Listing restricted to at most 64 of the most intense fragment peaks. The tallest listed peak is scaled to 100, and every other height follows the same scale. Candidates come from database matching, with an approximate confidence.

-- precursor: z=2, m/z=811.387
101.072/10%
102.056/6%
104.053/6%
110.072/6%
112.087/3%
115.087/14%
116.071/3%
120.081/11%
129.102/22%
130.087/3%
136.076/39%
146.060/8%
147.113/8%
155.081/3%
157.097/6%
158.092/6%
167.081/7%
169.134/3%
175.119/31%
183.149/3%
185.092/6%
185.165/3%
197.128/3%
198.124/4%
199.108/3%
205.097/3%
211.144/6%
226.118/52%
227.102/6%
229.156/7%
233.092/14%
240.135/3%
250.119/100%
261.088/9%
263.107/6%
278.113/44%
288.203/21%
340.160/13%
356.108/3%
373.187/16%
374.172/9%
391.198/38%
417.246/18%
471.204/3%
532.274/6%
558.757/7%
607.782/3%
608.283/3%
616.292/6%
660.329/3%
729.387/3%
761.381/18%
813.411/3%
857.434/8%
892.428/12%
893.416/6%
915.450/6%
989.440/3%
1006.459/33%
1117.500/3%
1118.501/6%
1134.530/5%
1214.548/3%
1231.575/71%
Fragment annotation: y(1) at 175.119, y(2) at 288.203, y(3) at 417.246, y(4) at 532.274, y(5) at 660.329, y(6) at 761.381, y(7) at 892.428, y(8) at 1006.459, y(9) at 1134.530, y(10) at 1231.575, y(10)++ at 616.292, b(2) at 278.113, b(3) at 391.198, y(1)-NH3 at 158.092, y(8)-NH3 at 989.440, y(9)-NH3 at 1117.500, y(9)-H2O++ at 558.757, y(10)-NH3 at 1214.548, y(10)-NH3++ at 607.782, b(2)-NH3 at 261.088, b(3)-H2O at 373.187, b(3)-NH3 at 374.172, a(2) at 250.119, int(LP-CO) at 183.149, int(PQ-CO) at 198.124, int(LP) at 211.144, int(PQ) at 226.118, int(PQN) at 340.160, int(PQNM) at 471.204, Q immonium at 101.072, E immonium at 102.056, M immonium at 104.053, R-NH3 immonium at 112.087, Y immonium at 136.076, y(10)-NH3++ isotope at 608.283
Peptide: NYLPQNMTQDELR
Confidence: 0.99
Modified residues: none | Theoretical neutral mass: 1620.7566 Da | Cleavages seen: 11 of 12 | Protein match: ELAV-like protein 1 (ELAVL1, Q15717) | Taxon: Homo sapiens | Observed mass: 1620.759 Da | Stretches of unproven order: N1-Y2

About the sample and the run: The sample derives from Homo sapiens. The study characterises protein phosphorylation changes in human primary macrophages infected with influenza A virus (H3N2 Udorn) for 6 hours, compared with uninfected cells. Digested lysates were fractionated by strong cation exchange, and the fractions were phosphopeptide-enriched and analysed by LC-MS/MS. Conditions of this sample: material: primary macrophages; treatment: uninfected; time: 6 h; extract: phosphopeptide enrichment (iron affinity); method: Q Exactive positive DDA top10 HCD, 110 min gradient. Fragmentation | HCD.